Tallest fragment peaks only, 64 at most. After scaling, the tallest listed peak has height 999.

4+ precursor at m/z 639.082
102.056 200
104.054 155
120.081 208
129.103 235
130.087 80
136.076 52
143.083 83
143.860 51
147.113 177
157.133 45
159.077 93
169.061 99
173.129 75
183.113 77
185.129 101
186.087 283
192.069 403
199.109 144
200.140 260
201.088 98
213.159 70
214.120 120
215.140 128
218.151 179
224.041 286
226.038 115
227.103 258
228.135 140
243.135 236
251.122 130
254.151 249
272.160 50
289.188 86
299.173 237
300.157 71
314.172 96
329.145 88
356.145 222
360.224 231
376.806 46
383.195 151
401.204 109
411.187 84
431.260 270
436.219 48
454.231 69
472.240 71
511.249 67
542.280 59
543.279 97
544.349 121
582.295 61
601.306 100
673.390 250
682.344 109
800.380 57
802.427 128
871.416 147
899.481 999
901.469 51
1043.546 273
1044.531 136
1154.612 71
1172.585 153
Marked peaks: 147.11 y1, 218.15 y2, 289.19 y3, 360.22 y4, 431.26 y5, 544.35 y6, 673.39 y7, 802.43 y8, 899.48 y9, 1043.55 y11, 1172.59 y12, 159.08 b2, 272.16 b3, 401.20 b4, 472.24 b5, 543.28 b6, 800.38 b9, 871.42 b10, 1154.61 b13, 129.10 y1-H2O, 130.09 y1-NH3, 200.14 y2-H2O, 254.15 b3-H2O, 383.20 b4-H2O, 454.23 b5-H2O, 582.30 b7-H2O, 143.08 internal AA, 157.13 internal LA-CO, 185.13 internal LA, 186.09 internal AN, 199.11 internal PE-CO, 201.09 internal EA, 213.16 internal VL, 214.12 internal AAA, 215.14 internal LE-CO, 227.10 internal PE, 228.14 internal NL, 243.14 internal LE, 299.17 internal LAN, 300.16 internal EAV, 314.17 internal LEA, 329.15 internal EAAG, 356.15 internal PEE, 102.06 imm. E
Interpretation: ASLEAAGAEAVLANLEGSPEEIAAAAK
Estimated confidence: 99%
PTMs: none
Molecular formula: C109H181N29O41
Bonds covered: 19 of 26
Species: Bacillus subtilis
Measured neutral mass: 2552.299 Da
Order taken from the database: A1-S2, G7-E9, V11-A13, N14-L15, G17-S18

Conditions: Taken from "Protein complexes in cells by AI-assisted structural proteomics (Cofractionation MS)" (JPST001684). Species sampled: Bacillus subtilis subsp. subtilis str. 168. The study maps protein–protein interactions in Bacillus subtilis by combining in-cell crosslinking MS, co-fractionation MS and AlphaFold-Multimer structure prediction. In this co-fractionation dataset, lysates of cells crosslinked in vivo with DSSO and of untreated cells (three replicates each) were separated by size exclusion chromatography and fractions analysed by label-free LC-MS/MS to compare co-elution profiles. Sample details: strain: 168. The digesting enzyme was trypsin. Mass spectrometer: Q Exactive.